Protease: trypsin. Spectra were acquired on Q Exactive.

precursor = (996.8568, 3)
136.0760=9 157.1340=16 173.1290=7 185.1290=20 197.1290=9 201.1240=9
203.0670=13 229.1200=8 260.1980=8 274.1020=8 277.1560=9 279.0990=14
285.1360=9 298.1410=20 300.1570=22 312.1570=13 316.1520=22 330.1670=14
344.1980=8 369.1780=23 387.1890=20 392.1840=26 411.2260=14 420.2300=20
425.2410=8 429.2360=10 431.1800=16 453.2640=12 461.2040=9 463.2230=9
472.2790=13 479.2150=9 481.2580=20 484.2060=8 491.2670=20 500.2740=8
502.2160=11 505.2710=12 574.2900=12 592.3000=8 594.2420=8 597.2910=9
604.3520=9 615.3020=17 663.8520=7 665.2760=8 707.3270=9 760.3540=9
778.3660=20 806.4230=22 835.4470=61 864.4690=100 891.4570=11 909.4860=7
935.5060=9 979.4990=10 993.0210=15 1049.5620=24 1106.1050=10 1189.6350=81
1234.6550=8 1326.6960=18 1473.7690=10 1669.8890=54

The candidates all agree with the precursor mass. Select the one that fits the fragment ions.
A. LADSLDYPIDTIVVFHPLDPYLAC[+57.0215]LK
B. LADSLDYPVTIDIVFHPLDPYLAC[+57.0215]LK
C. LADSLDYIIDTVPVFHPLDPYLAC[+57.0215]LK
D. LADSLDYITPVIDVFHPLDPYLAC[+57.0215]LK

Answer: C

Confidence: firm, 99%
Peak identities: immonium Y (136.0760), a2 (157.1340), int. SL-CO (173.1290), b2 (185.1290), int. VP (197.1290), int. SL (201.1240), int. DS (203.0670), int. LD (229.1200), y2 (260.1980), int. YI (277.1560), int. DY (279.0990), int. FH (285.1360), int. DSL-H2O (298.1410), b3 (300.1570), int. IDT-H2O (312.1570), int. DSL (316.1520), int. IDT (330.1670), int. PVF (344.1980), b4-H2O (369.1780), b4 (387.1890), int. LDY (392.1840), y3 (420.2300), int. IDTV (429.2360), int. DSLD (431.1800), a5 (472.2790), int. SLDY (479.2150), int. PVFH (481.2580), y4 (491.2670), b5 (500.2740), int. LDYI (505.2710), b6-H2O (597.2910), y5 (604.3520), b6 (615.3020), y11++ (663.8520), b7-H2O (760.3540), b7 (778.3660), y14++ (835.4470), y7 (864.4690), b8 (891.4570), y16++ (935.5060), y8 (979.4990), y17++ (993.0210), y18++ (1049.5620), y19++ (1106.1050), y10 (1189.6350), y11 (1326.6960), y12 (1473.7690), y14 (1669.8890)